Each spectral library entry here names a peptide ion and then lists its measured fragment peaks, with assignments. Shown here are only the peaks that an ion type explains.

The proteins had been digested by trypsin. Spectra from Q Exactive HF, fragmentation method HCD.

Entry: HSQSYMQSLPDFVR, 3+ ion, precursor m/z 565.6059
101.072	15	imm Q
104.053	31	imm M
110.072	75	imm H
120.081	45	imm F
136.076	100	imm Y
173.129	11	internal SL-CO
175.119	44	y1
201.124	11	internal SL
213.087	12	internal PD
225.099	12	b2
317.171	15	y5++
360.156	12	internal PDF
421.256	42	y3
422.183	11	b4-H2O
440.189	13	b4
536.285	11	y4
585.244	22	b5-H2O
603.253	33	b5
628.307	23	y10++
633.337	97	y5
734.286	16	b6
833.447	18	y7
931.366	13	b8-H2O
Reliability: high, 99%

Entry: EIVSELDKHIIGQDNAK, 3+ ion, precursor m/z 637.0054
101.071	45	imm Q
110.072	27	imm H
129.102	23	y1-H2O
130.086	8	y1-NH3
147.112	12	y1
215.139	100	a2
225.122	27	b2-H2O
243.131	26	b2
324.185	8	b3-H2O
332.192	14	y3
632.302	30	y6
745.382	34	y7
784.401	22	y14++
833.941	19	y15++
858.459	14	y8
873.437	8	b16-NH3++
995.518	15	y9
Reliability: high, 99%

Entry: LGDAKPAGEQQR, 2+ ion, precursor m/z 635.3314
171.113	4	b2
175.118	6	y1
200.139	12	internal AK
244.093	4	internal GDA
286.139	30	b3
329.181	11	a4
357.174	9	b4
393.198	5	y7++
431.235	5	y3
448.235	1	y8-H2O++
457.247	2	y8++
467.261	2	b5-H2O
492.764	2	y9++
578.781	2	y11++
617.294	6	y5
688.336	5	y6
768.364	5	y7-NH3
785.388	100	y7
913.478	4	y8
984.520	2	y9
Reliability: high, 99%

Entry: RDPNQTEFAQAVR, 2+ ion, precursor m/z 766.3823
101.071	33	imm Q
112.087	10	imm R-NH3
120.081	6	imm F
157.108	11	y1-H2O
158.092	13	y1-NH3
171.113	5	internal AV
175.119	57	y1
213.087	8	internal DP
255.109	22	b2-NH3
257.161	8	y2-NH3
272.135	100	b2
328.198	6	y3-NH3
473.284	5	y4
494.731	7	b8++
530.247	8	b9++
629.799	6	b11++
691.387	15	y6
757.371	8	p-H2O++
757.872	88	p-NH3++
841.384	16	b7
921.468	7	y8
988.451	9	b8
1059.481	11	b9
1187.550	7	b10
1260.632	69	y11
1329.654	10	a12
1357.654	7	b12
1375.658	7	y12
Reliability: high, 99%

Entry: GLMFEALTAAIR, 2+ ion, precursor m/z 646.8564
102.055	16	imm E
104.053	100	imm M
112.087	7	imm R-NH3
120.081	50	imm F
143.118	41	a2
158.092	9	y1-NH3
171.113	31	b2
175.119	73	y1
185.128	7	internal AL
249.123	15	internal FE-CO
251.121	39	internal MF-CO
271.175	10	y2-NH3
277.117	22	internal FE
279.115	14	internal MF
288.202	36	y2
302.153	26	b3
348.153	11	internal FEA
359.240	14	y3
430.277	23	y4
531.325	55	y5
644.409	51	y6
715.445	95	y7
826.474	8	y8-H2O
844.488	97	y8
991.555	76	y9
1122.594	15	y10
Reliability: high, 99%